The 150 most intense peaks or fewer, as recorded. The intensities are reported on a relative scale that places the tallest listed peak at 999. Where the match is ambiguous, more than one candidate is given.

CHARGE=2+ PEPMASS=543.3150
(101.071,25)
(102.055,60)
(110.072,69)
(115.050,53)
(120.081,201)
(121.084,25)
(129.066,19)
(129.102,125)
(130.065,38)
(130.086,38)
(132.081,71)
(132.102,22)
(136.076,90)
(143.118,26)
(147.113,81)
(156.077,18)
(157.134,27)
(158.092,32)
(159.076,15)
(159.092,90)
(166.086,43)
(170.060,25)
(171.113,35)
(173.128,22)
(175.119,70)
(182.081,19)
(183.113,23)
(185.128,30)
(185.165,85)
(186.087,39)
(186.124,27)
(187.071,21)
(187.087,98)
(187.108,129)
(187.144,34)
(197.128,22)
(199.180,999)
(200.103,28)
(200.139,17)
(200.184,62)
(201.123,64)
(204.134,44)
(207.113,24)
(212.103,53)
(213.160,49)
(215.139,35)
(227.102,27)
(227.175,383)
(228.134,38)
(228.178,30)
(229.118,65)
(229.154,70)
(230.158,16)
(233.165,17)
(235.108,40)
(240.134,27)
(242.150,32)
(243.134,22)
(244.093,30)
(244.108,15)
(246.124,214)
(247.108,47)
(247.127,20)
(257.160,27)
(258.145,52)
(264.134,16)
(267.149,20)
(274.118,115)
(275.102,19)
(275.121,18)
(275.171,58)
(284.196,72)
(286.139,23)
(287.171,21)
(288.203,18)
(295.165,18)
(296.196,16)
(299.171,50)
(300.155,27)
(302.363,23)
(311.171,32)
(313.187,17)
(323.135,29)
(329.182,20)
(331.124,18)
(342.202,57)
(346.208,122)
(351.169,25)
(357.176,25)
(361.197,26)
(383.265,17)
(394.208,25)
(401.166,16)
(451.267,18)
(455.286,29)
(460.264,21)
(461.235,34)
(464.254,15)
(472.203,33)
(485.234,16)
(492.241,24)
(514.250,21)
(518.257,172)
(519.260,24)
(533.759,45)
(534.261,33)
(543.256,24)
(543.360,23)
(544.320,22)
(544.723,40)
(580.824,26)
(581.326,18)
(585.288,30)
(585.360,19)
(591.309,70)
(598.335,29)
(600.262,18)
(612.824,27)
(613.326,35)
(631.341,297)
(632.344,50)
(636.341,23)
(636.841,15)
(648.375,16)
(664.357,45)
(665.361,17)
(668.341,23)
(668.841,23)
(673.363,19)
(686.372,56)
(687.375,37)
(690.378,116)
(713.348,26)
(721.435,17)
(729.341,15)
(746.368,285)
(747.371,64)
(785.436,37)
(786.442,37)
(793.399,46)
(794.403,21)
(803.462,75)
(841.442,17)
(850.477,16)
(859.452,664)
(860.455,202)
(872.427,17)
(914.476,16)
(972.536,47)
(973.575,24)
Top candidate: LILDLGDAQK (confident)
Formula: C48H84N12O16
Calculated monoisotopic mass: 1084.6128 Da
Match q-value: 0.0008
Source protein: Methionine--tRNA ligase (metG, Q5ZRJ9)
Location: 596-605
Species: Legionella pneumophila
Annotation: immonium Q = 101.071; y1-H2O = 129.102; y1-NH3 = 130.086; y1 = 147.113; internal-DA-CO = 159.076; internal-DA = 187.071; a2 = 199.180; internal-AQ = 200.103; a2 isotope = 200.184; internal-LD-CO = 201.123; b2 = 227.175; b2 isotope = 228.178; internal-LD = 229.118; internal-GDA = 244.093; y2-H2O = 257.160; y2-NH3 = 258.145; y2 = 275.171; internal-DLG = 286.139; y3-NH3 = 329.182; internal-ILD = 342.202; y3 = 346.208; internal-LGDA = 357.176; internal-DLGD = 401.166; b4 = 455.286; y4 = 461.235; y5 = 518.257; y5 isotope = 519.260; y6-H2O = 613.326; y6 = 631.341; y6 isotope = 632.344; y7-NH3 = 729.341; y7 = 746.368; y7 isotope = 747.371; y8-H2O = 841.442; y8 = 859.452; y8 isotope = 860.455; y9 = 972.536
Probably co-isolated: IGIIVVTTDR (2+, m/z 543.83): b2 = 171.113; y1 = 175.119; b3 = 284.196; y4 = 492.241; y5 = 591.309; y6 = 690.378; y7 = 803.462

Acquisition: Taxonomy: Legionella pneumophila. Protein digestion was performed with trypsin. Mass spectrometer Q Exactive, fragmentation HCD.